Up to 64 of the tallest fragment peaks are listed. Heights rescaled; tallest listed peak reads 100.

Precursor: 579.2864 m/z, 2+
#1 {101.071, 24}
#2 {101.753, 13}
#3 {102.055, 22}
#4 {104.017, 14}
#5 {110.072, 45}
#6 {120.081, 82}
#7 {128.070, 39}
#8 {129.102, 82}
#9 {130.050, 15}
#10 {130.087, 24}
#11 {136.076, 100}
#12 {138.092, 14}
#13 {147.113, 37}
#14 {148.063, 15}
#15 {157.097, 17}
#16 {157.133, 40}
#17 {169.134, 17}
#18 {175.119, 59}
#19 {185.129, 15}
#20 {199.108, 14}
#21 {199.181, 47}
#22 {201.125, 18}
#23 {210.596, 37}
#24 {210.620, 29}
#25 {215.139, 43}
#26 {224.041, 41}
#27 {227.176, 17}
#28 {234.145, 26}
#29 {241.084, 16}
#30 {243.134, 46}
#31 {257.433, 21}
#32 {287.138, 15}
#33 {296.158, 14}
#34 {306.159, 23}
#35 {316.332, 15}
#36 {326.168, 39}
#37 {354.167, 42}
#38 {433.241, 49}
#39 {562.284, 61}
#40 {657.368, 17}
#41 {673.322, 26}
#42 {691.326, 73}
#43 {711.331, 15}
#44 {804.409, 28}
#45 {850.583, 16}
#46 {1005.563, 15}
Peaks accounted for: immonium Q (101.071), immonium E (102.055), y1-H2O (129.102), y1-NH3 (130.087), y1 (147.113), y2 (234.145), b2 (241.084), a3 (326.168), b3 (354.167), y4 (433.241), y5 (562.284), y6-H2O (673.322), y6 (691.326), y7 (804.409)
Proposed peptide: [Gln->pyro-Glu]-QEILEEAQSK
Probability: 99%
Mods: cyclisation to pyroglutamate on the N-terminus
Formula: C49H80N12O20
Bonds covered: 7 of 9
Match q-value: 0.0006
Protein: DNA-directed RNA polymerase subunit beta' (rpoC, P37871)
Residues: 670-679
Taxon: Bacillus subtilis
Observed mass: 1156.558 Da
Order taken from the database: Q1-E2, A7-Q8

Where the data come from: The sample is from Bacillus subtilis subsp. subtilis str. 168. Proteins were subjected to digestion with trypsin. Tandem mass spectra were obtained on Q Exactive.